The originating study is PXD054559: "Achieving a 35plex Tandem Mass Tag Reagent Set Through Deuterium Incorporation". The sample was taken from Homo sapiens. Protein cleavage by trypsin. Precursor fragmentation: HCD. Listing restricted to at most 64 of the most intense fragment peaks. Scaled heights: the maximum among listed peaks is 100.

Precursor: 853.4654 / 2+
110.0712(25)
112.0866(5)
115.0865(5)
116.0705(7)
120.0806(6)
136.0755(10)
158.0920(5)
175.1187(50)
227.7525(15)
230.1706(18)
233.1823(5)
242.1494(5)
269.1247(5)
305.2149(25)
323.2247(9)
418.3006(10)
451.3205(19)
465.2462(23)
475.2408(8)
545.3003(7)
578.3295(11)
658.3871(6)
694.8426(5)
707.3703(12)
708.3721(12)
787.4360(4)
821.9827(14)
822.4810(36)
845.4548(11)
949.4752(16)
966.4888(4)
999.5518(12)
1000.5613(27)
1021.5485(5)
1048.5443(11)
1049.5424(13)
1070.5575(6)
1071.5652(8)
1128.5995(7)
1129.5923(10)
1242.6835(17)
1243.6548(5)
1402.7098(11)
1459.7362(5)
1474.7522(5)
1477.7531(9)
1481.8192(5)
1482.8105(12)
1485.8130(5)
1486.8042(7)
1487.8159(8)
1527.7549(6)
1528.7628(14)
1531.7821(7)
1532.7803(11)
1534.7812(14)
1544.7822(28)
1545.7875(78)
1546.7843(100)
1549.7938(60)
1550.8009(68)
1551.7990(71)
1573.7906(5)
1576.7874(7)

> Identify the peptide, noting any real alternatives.
(+304.21)-C(+57.02)IENQVLQLER
Match confidence: 99%

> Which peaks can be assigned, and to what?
{"imm R-NH3": 112.0866, "y1-NH3": 158.0920, "y1": 175.1187, "tag ion": 305.2149, "b1": 465.2462, "y4": 545.3003, "b2": 578.3295, "y5": 658.3871, "b3": 707.3703, "b5": 949.4752, "y8": 999.5518, "b6": 1048.5443, "b6 isotope": 1049.5424, "y9": 1128.5995, "b10": 1531.7821, "b10 isotope": 1532.7803}